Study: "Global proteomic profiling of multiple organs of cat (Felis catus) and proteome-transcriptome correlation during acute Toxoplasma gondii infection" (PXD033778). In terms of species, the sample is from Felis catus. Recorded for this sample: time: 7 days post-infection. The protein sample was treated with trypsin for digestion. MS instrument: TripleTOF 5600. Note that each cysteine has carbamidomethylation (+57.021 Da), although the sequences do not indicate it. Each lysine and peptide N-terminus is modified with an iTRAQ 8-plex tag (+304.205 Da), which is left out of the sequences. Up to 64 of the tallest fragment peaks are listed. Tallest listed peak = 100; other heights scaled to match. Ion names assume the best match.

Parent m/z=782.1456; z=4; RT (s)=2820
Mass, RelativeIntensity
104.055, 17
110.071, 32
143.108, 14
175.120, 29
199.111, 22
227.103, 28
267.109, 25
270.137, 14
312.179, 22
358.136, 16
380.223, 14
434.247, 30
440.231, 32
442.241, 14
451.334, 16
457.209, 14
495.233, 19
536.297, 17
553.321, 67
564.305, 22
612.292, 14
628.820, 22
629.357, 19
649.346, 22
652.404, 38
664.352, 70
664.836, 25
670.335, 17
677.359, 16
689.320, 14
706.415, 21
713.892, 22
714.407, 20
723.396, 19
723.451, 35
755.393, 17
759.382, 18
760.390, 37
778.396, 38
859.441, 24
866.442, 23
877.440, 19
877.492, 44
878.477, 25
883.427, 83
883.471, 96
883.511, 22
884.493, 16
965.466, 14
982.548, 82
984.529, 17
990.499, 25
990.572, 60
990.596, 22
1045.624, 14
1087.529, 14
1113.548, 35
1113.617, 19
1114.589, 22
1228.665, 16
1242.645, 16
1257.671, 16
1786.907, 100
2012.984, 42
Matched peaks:
y1 +R: 175.120
y2 +H: 312.179
y3 +Q: 440.231
y4 +L: 553.321
y7 +CAV: 883.471
y9 +MV: 1113.548
y11(2+) +PE: 670.335
b1 +E: 434.247
b3 +GW: 677.359
b4 +T: 778.396
b6 +VL: 990.572
b7(2+) +H: 564.305
b8(2+) +E: 628.820
b9(2+) +A: 664.352
b10(2+) +V: 713.892
b14: 1786.907
b16 +PE: 2012.984
y4-17: 536.297
y7-17: 866.442
b4-18: 760.390
int. PE: 227.103
int. HE: 267.109
int. PEMV: 457.209
Imm-M: 104.055
Imm-H: 110.071
Matches:
  EGWTVLHEAVSTGDPEMVCAVLQHR: 99%
Calculated mass: 3124.5377 Da; Error: +5.0 ppm; Intensity explained: 50%; Taxon: Felis catus; Residues whose order the peaks leave open: G2-W3, V5-L6, S11-D14, P15-E16, M17-V18, C19-V21